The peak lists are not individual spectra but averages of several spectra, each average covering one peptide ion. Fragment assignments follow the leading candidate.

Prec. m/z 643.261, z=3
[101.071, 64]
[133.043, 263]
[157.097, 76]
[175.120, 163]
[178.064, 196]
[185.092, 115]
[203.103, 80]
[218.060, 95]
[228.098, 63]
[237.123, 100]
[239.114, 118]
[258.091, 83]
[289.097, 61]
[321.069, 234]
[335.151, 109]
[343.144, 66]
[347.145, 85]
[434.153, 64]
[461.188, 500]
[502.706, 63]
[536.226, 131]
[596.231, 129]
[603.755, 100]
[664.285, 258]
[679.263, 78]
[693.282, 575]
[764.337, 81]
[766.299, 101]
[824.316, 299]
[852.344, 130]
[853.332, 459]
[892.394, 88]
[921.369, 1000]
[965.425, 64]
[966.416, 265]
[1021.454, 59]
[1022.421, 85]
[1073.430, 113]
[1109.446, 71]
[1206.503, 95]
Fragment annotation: 101.07 is immonium Q | 133.04 is immonium C(cam) | 157.10 is int(SP-CO) | 175.12 is y1 | 185.09 is int(SP) | 203.10 is int(TT) | 218.06 is b2 | 258.09 is int(PC[Carbamidomethyl]) | 289.10 is int(C[Carbamidomethyl]Q) | 461.19 is y7++ | 502.71 is y8-H2O++ | 536.23 is y4 | 603.76 is y10++ | 664.29 is y5 | 824.32 is y6 | 921.37 is y7 | 1022.42 is y8 | 1109.45 is y9 | 1206.50 is y10
Best candidate: GC[Carbamidomethyl]TTTNSPSTPC[Carbamidomethyl]QNC[Carbamidomethyl]SR [0.99]
Modifications: carbamidomethylation on C2, carbamidomethylation on C12 and carbamidomethylation on C15 | Molecular formula: C71H118N26O31S3 | Calculated monoisotopic mass: 1926.7618 Da | Backbone bonds with an ion: 9 of 16 | Order not fixed by the main ion series: G1-C2, T3-S7, N14-S16

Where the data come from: The specimen is from Homo sapiens. Fragmentation used: HCD.